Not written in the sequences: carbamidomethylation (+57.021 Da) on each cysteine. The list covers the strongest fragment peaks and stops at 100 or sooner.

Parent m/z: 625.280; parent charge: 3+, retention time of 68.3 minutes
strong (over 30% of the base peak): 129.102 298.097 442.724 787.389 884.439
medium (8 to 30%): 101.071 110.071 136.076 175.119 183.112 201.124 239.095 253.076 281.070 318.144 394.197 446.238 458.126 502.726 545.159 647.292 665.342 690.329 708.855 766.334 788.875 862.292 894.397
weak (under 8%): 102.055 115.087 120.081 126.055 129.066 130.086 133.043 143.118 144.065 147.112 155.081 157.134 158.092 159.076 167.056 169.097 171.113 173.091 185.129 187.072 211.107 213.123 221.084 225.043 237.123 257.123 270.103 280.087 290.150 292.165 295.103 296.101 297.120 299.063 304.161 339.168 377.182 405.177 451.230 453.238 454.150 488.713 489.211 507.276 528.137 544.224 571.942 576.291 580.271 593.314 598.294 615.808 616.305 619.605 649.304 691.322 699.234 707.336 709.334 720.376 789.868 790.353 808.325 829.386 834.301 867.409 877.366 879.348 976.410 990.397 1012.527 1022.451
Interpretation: CHCSPGYKPPNCQIR [very high, 99%]
Calculated monoisotopic mass: 1872.8182 Da; Intensity explained: 54%; Backbone bonds with an ion: 10 of 14; Protein match: Disintegrin and metalloproteinase domain-containing protein 32 (ADAM32, Q8TC27); Organism: Homo sapiens; Stretches of unproven order: C1-H2, P5-G6, C12-I14
What each peak is: imm Q = 101.071, imm H = 110.071, a1 = 133.043, imm Y = 136.076, internal PG = 155.081, y1-NH3 = 158.092, y1 = 175.119, a2 = 270.103, b2-H2O = 280.087, internal YK = 292.165, b2 = 298.097, internal PGY = 318.144, y6^2 = 394.197, internal SPGY = 405.177, y7^2 = 442.724, internal PGYK = 446.238, b3 = 458.126, b9^2 = 544.224, b4 = 545.159, y4 = 576.291, p-NH3^3 = 619.605, y11^2 = 665.342, y5 = 690.329, b6 = 699.234, y12^2 = 708.855, y6 = 787.389, y13^2 = 788.875, a7 = 834.301, b7 = 862.292, y7-NH3 = 867.409, y7 = 884.439, b8 = 990.397, y8 = 1012.527

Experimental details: Sample species: Homo sapiens. Conditions of this sample: material: ejaculated spermatozoa. The digest was prepared with trypsin. The fragmentation method was HCD.